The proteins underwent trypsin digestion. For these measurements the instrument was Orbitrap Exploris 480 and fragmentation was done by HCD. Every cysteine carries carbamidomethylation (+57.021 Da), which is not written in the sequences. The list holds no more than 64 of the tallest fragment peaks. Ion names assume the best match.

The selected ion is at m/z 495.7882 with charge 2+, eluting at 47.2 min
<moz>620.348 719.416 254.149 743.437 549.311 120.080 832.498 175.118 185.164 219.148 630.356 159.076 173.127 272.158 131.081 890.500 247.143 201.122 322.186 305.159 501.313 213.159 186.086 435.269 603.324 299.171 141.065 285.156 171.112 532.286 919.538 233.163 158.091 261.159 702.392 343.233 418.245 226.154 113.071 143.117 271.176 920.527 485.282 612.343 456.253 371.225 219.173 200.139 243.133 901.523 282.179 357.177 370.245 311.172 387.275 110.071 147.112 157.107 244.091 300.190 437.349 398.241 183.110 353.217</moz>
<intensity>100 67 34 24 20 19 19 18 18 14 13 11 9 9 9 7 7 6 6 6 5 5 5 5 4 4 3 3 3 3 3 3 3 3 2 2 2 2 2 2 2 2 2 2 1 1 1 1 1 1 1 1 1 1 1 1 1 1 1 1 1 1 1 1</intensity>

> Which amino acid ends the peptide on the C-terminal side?
R, that is, arginine.

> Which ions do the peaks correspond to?
620.348: y(5); 719.416: y(6); 254.149: b(3)-H2O; 549.311: y(4); 120.080: F immonium; 832.498: y(7); 175.118: y(1); 185.164: int LV-CO; 159.076: b(2); 173.127: int SL-CO; 272.158: b(3); 131.081: a(2); 201.122: int SL; 322.186: y(2); 305.159: y(2)-NH3; 213.159: int LV; 186.086: int AN; 435.269: y(3); 603.324: y(5)-NH3; 299.171: int ANL; 141.065: b(2)-H2O; 285.156: int VAN; 171.112: int VA; 532.286: y(4)-NH3; 919.538: y(8); 233.163: int LF-CO; 158.091: y(1)-NH3; 261.159: int LF; 702.392: y(6)-NH3; 343.233: a(4); 418.245: y(3)-NH3; 143.117: int VA-CO; 371.225: b(4); 901.523: y(8)-H2O; 282.179: int SLV-H2O; 157.107: y(1)-H2O; 300.190: int SLV; 398.241: int LVAN; 183.110: int SL-H2O; 353.217: b(4)-H2O

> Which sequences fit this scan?
ASLVANLFR
Conf.: 99%
Apparently also in the isolation window: VFLENVIR, charge 2, m/z 495.29; its peaks: 247.143: b(2); 501.313: y(4); 630.356: y(5); 743.437: y(6); 890.500: y(7)